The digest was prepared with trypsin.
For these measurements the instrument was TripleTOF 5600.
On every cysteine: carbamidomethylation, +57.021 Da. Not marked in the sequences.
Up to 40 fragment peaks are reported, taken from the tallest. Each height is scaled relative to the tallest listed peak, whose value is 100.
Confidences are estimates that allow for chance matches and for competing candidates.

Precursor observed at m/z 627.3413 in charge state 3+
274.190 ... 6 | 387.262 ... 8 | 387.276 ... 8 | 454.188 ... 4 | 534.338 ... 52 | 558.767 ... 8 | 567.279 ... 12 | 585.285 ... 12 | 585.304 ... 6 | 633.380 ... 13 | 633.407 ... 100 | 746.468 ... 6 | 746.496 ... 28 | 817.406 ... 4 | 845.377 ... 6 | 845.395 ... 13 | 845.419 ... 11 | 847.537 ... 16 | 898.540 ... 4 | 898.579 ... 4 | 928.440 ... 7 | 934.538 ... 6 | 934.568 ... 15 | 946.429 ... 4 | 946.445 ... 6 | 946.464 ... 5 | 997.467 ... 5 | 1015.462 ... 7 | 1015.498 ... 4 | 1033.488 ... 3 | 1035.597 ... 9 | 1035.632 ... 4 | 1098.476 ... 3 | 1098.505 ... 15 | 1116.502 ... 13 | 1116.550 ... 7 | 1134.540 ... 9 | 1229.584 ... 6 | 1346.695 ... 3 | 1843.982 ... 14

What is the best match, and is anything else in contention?
LPDASTPYTSTIVFLVR [confident]

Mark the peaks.
y2 274.190, y3 387.276, y4 534.338, b6-H2O 567.279, b6 585.285, y5 633.407, y6 746.496, a8 817.406, b8 845.395, y7 847.537, b9-H2O 928.440, y8 934.568, b9 946.445, b10-H2O 1015.462, b10 1033.488, y9 1035.632, b11-H2O 1116.502, b11 1134.540, b12-H2O 1229.584, b13 1346.695

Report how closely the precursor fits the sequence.
The deviation from the calculated m/z of 627.3436 is -3.7 ppm.

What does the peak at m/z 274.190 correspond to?
m/z 274.190 is assigned as y2, that is, the last 2 residues (VR), charge 1+.

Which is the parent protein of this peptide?
Sulfate ABC transporter substrate-binding protein (YA0595_06585, A0AAW4DVF5), residues 110 to 126; the same sequence is also encoded elsewhere (other genes: 9).